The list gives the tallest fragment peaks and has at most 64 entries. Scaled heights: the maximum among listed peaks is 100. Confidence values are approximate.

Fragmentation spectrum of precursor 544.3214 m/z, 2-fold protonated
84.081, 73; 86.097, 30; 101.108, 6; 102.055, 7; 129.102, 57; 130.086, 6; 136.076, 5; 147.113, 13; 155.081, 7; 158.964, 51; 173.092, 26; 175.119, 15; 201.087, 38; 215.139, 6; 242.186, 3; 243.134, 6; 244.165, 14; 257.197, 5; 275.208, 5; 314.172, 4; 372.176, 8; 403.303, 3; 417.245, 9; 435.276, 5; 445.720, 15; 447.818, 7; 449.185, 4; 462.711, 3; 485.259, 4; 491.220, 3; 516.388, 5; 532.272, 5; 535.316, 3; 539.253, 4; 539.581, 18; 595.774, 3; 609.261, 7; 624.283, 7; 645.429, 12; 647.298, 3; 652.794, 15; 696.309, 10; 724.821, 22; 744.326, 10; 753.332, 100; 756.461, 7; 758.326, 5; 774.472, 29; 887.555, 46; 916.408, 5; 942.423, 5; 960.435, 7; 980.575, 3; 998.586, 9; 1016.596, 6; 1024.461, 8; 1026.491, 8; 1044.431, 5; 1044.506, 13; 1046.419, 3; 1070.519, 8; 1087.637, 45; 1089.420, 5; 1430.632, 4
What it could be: {"AEIEELKKK": "99%"}
Mods: none
Molecular formula: C48H86N12O16
Precursor mass error: -0.2 ppm
Cleavages seen: 8 of 8
From protein: Putative membrane protein (NVIE_013870, A0A060HPZ7)
Residues whose order the peaks leave open: none
Annotation: 147.113 (y(1)); 275.208 (y(2)); 403.303 (y(3)); 516.388 (y(4)); 645.429 (y(5)); 774.472 (y(6)); 887.555 (y(7)); 1016.596 (y(8)); 201.087 (b(2)); 314.172 (b(3)); 129.102 (y(1)-H2O); 130.086 (y(1)-NH3); 257.197 (y(2)-H2O); 756.461 (y(6)-H2O); 435.276 (y(7)-H2O^2+); 998.586 (y(8)-H2O); 173.092 (a(2)); 535.316 (precursor-H2O^2+); 1087.637 (precursor); 372.176 (EIE internal); 485.259 (IEEL internal); 84.081 (Imm-K-NH3); 86.097 (Imm-L/I); 101.108 (Imm-K); 102.055 (Imm-E)

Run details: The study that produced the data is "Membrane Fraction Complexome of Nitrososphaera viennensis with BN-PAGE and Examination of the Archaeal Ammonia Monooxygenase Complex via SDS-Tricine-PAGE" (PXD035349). The sample is from Nitrososphaera viennensis EN76. Conditions of this sample: strain: EN76; material: membrane fraction; medium: freshwater medium with ammonium chloride and pyruvate; setting: continuous bioreactor culture; extract: n-dodecyl-beta-D-maltoside solubilised membrane proteins, gel bands. The digestion used trypsin. Tandem mass spectra were obtained on Q Exactive HF. The peak lists were processed by MaxQuant, which moves fragments of known charge to their 1+ m/z.